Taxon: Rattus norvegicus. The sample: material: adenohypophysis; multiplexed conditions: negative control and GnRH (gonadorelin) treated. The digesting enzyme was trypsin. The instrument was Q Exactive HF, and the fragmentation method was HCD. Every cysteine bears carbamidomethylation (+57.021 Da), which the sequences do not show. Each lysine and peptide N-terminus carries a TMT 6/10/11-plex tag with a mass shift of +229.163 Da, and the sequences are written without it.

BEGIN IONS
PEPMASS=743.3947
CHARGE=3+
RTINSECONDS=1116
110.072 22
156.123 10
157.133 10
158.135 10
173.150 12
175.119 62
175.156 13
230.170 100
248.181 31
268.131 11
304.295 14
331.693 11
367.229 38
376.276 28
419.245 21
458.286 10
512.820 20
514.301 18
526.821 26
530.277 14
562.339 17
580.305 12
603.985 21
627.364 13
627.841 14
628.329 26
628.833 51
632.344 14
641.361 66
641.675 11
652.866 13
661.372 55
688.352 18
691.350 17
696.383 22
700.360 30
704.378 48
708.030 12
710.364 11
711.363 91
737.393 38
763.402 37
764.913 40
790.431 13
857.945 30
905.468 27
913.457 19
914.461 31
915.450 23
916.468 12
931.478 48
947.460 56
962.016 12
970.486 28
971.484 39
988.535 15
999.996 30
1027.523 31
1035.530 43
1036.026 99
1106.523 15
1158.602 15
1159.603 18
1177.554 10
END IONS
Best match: HFGEHSKPSSQEIMR (very strong)
PTMs: only the fixed ones; Calculated mass: 2227.1574 Da; Intensity explained: 39%; Backbone bonds with an ion: 9 of 14; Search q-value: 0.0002; Measured neutral mass: 2227.162 Da; Order not shown by the fragments: G3-E4, P8-E12
Identified fragments: imm. H = 110.072; y(1) = 175.119; tag ion = 230.170; b(1) = 367.229; y(3) = 419.245; b(2) = 514.301; y(4)-H2O = 530.277; b(7)++ = 641.361; y(9)++ = 652.866; y(10)++ = 696.383; b(4) = 700.360; prec-H2O+++ = 737.393; y(11)++ = 764.913; y(13)++ = 857.945; b(12)++ = 905.468; y(14)++ = 931.478; y(8) = 947.460; b(13)++ = 962.016; b(14)++ = 1027.523